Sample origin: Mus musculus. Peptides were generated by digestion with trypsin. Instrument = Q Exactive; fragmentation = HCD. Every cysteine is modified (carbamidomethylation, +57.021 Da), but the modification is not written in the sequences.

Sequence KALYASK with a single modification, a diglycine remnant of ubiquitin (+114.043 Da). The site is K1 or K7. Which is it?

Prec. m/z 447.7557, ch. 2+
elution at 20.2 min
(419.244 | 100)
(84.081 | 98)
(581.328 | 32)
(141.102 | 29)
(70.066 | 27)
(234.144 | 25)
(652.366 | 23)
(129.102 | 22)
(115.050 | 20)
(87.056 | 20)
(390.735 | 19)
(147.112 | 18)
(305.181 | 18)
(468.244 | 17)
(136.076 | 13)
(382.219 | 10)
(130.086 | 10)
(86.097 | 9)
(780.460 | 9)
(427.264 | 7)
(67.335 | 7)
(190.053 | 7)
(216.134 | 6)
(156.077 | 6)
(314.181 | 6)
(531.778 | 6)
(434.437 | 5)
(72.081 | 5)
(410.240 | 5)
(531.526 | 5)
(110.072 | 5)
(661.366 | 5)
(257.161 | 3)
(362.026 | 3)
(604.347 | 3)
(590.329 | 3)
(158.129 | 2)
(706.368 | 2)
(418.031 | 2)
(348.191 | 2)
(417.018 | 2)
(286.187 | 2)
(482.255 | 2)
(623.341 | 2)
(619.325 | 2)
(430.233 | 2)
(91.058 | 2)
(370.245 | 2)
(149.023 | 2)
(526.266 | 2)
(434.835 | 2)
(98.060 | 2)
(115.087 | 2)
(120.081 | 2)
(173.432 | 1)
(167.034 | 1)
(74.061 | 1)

The site turns out to be K1: K[+114.0429]ALYASK. A modification at K1 accounts for y(2) at 234.144, y(5) at 581.328 and y(6) at 652.366, whereas one at K7 does not.

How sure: 99%
Fragment matches: 147.112 y(1) | 234.144 y(2) | 305.181 y(3) | 468.244 y(4) | 581.328 y(5) | 652.366 y(6) | 314.181 b(2) | 427.264 b(3) | 590.329 b(4) | 661.366 b(5) | 129.102 y(1)-H2O | 130.086 y(1)-NH3 | 216.134 y(2)-H2O | 410.240 b(3)-NH3 | 286.187 a(2) | 348.191 int(ALY) | 84.081 imm(K-NH3) | 86.097 imm(L/I) | 136.076 imm(Y)